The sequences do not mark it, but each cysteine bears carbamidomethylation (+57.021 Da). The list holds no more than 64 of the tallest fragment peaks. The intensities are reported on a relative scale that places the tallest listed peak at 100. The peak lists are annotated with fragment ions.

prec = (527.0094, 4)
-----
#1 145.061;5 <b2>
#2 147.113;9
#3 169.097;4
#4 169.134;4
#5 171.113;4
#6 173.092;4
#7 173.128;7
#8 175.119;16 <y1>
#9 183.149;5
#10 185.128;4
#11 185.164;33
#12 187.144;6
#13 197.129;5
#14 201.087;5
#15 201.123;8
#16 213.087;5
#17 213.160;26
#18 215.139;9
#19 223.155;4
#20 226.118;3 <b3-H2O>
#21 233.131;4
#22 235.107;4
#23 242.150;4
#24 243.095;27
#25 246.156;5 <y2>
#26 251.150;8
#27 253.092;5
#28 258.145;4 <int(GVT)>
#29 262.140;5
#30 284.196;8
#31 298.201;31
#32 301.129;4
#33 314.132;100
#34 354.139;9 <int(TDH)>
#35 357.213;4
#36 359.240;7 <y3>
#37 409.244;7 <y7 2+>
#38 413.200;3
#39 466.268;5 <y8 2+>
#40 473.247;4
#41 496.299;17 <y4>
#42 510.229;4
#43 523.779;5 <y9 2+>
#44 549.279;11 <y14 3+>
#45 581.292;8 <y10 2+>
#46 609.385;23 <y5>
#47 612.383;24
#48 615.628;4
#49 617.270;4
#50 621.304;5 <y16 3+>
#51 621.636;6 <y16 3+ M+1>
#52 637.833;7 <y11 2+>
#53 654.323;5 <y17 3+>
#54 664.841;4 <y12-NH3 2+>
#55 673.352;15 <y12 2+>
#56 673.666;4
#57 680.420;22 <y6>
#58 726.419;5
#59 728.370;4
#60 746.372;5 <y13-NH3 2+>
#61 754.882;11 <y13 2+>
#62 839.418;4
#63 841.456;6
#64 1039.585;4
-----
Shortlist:
#1 SGVTDHYALDDNHALHLAR, 0.99
Mods: none
Theoretical neutral mass: 2104.0086 Da
Mass error: -0.1 ppm
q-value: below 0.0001
Protein match: Methylcrotonoyl-CoA carboxylase beta chain, mitochondrial (mccc2, Q6NWI5)
Protein positions: 273-291
Taxon: Danio rerio
Order not shown by the fragments: S1-G2, T4-D5

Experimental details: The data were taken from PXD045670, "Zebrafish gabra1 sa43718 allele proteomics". Sample origin: Danio rerio. The sample: material: whole brain homogenate. Digestion of the proteins employed trypsin. Run on Q Exactive.